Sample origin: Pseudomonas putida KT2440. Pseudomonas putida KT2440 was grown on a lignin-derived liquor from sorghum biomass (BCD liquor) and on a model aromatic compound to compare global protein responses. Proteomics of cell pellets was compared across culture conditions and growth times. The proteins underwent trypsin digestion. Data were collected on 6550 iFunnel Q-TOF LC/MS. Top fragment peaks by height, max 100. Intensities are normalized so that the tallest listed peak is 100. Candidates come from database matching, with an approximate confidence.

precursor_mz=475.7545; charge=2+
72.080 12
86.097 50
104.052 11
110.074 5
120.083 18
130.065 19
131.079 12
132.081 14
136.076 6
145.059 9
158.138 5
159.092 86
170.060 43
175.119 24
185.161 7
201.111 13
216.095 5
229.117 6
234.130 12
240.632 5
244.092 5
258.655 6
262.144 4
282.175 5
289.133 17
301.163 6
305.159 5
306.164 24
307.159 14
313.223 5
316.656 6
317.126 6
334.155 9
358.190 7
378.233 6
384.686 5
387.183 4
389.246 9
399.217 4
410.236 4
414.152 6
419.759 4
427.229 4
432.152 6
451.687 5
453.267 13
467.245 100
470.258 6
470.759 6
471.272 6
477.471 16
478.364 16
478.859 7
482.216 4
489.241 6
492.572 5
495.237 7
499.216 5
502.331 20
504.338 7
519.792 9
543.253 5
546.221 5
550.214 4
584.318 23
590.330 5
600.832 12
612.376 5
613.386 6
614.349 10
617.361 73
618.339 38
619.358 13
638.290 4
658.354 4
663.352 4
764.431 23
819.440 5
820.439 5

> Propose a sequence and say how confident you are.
{"WFDLTLR": "confident"}

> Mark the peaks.
Imm-L/I (86.10), Imm-F (120.08), Imm-W (159.09), y1 (175.12), internal DL (229.12), a2 (306.16), b2 (334.16), y3 (389.25), prec-NH3^2+ (467.25), y4 (502.33), y5 (617.36), y6 (764.43)

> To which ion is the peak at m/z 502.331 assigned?
What appears at m/z 502.331 is y4, namely the last 4 residues (LTLR), charge 1+.

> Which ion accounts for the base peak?
m/z 467.245 represents prec-NH3^2+, namely the whole peptide after loss of ammonia.

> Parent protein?
N-carbamoyl-beta-alanine amidohydrolase/allantoine amidohydrolase 2 (hyuC, Q88FQ3), residues 224 to 230.